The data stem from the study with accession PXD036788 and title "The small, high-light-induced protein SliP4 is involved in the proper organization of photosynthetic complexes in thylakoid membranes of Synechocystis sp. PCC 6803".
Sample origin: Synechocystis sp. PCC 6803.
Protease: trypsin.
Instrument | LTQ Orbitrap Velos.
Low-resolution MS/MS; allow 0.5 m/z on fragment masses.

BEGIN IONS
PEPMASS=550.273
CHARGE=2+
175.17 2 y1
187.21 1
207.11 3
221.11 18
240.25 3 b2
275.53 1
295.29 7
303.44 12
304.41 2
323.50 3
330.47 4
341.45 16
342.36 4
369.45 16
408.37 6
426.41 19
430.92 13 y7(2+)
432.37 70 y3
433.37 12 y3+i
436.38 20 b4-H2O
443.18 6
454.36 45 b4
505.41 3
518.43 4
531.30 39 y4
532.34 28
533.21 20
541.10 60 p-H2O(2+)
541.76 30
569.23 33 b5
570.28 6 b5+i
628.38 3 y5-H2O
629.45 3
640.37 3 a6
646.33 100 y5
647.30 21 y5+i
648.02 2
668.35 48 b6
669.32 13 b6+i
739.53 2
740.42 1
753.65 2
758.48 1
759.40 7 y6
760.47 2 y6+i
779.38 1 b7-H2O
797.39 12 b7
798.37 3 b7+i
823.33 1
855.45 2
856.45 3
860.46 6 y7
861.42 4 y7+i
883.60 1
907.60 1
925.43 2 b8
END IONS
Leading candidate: (pyro)-QQTLDVEQR, 99%
Matched intensity: 70% | Bonds covered: 7 of 8 | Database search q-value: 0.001 | From protein: Protein translocase subunit SecF (secF, Q55611) | Position in protein: 97-105 | Species: Synechocystis sp. | Observed mass: 1098.531 Da | Residues whose order the peaks leave open: Q1-Q2